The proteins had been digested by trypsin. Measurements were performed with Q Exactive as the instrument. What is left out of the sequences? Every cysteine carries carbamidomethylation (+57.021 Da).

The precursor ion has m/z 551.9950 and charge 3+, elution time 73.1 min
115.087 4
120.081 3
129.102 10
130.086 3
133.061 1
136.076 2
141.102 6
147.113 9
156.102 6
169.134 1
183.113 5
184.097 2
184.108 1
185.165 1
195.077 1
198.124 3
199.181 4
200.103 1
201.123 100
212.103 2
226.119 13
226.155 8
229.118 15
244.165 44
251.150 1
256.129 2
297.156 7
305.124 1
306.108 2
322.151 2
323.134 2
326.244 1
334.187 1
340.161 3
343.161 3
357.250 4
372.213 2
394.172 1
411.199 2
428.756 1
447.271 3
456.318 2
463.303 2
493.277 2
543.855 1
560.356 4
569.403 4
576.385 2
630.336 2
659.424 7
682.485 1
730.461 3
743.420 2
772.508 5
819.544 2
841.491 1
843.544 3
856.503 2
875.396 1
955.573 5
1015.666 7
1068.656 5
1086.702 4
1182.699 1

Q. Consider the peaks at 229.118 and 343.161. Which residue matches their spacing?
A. The step is 114.043; asparagine (N) has residue mass 114.043 and matches it.

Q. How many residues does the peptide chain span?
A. Peptide length = 15 residues.

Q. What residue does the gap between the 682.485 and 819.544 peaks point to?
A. Difference 137.059, in line with histidine (H) (residue mass 137.059).

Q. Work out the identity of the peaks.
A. 129.102 = y1-H2O, 130.086 = y1-NH3, 147.113 = y1, 184.108 = int NP-CO, 198.124 = int PQ-CO, 200.103 = int QA, 201.123 = a2, 212.103 = int NP, 226.119 = int PQ, 226.155 = y2-H2O, 229.118 = b2, 244.165 = y2, 251.150 = int HI, 297.156 = int PQA, 326.244 = int ILV, 334.187 = int PVH, 340.161 = int NPQ, 343.161 = b3, 357.250 = y3, 411.199 = int NPQA, 447.271 = int PVHI, 456.318 = y4, 463.303 = int VHIL, 493.277 = int PQAPV, 543.855 = y10²⁺, 560.356 = int PVHIL, 569.403 = y5, 630.336 = int PQAPVH, 659.424 = int PVHILV, 682.485 = y6, 819.544 = y7, 1015.666 = y9, 1086.702 = y10

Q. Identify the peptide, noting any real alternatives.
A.
1. DINPQAPVHILVIPK (99%)

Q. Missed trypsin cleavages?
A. None were missed.

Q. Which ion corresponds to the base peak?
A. That's a2 at m/z 201.123, in other words the first 2 residues (DI), charge 1+, minus CO.